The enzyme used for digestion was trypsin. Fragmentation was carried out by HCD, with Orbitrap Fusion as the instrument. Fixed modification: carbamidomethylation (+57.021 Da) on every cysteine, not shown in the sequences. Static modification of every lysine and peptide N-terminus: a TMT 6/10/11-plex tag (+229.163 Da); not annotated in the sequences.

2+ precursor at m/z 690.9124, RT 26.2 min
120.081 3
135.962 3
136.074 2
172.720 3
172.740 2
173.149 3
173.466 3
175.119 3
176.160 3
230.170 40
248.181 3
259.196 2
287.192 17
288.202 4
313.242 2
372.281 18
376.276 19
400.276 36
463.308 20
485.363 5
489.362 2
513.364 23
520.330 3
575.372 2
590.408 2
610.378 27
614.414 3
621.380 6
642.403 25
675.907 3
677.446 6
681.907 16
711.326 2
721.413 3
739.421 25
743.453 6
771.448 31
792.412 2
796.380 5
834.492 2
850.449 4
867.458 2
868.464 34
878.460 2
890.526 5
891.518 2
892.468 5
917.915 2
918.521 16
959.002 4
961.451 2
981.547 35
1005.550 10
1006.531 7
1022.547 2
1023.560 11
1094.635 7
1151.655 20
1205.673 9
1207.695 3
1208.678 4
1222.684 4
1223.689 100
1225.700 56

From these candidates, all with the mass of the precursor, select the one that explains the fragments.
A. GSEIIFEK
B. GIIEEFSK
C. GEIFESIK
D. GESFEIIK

The answer is B. b and y ions matched to peaks: 4 for A, 14 for B, 6 for C and 6 for D.

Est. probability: 0.99
Peak assignments: 230.170 = tag ion; 400.276 = b2; 981.547 = y6; 868.464 = y5; 771.448 = b5; 610.378 = y3; 739.421 = y4; 642.403 = b4; 513.364 = b3; 463.308 = y2; 376.276 = y1; 372.281 = a2; 287.192 = b1; 681.907 = prec-H2O^2+; 918.521 = b6; 1005.550 = b7; 1094.635 = y7; 743.453 = a5; 485.363 = a3; 890.526 = a6; 850.449 = y5-H2O; 120.081 = F immonium; 721.413 = y4-H2O; 259.196 = a1